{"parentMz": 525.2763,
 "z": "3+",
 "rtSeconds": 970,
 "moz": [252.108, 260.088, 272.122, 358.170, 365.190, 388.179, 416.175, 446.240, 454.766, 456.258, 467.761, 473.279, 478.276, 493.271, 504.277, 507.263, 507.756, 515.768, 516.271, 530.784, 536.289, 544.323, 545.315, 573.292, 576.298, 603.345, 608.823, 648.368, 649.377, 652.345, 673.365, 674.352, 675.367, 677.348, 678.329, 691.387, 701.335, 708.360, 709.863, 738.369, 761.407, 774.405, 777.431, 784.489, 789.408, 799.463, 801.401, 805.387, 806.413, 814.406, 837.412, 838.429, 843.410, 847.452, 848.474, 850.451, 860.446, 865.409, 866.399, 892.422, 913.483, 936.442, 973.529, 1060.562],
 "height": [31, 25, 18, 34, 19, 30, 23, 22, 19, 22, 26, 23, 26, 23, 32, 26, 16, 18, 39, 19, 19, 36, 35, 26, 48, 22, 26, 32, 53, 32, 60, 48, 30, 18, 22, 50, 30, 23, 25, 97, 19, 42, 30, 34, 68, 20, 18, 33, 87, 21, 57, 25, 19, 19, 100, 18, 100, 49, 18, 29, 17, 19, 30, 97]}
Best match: VGNSGVSIANVDDAKK, near certain
Calculated mass: 1572.8107 Da
Precursor mass error: -2.3 ppm
Bond coverage: 8 of 15
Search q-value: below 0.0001
From protein: Fused isobutyryl-CoA mutase (icmF, Q1DA41)
Residues: 665-680
Precursor neutral mass: 1572.807 Da
Order not shown by the fragments: V1-N3, G5-V6, D12-K16
Identified fragments:
576.298  y5
675.367  y6
789.408  y7
860.446  y8
973.529  y9
1060.562  y10
530.784  y10++
608.823  y12++
652.345  y13++
358.170  b4

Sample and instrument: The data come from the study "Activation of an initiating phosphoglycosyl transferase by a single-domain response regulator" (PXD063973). Sampled organism(s): Myxococcus xanthus DK 1622. Sample details: strain: DK1622 background; material: cells. Proteolytic enzyme: trypsin. The spectra come from Orbitrap Exploris 480, and fragmentation was by HCD.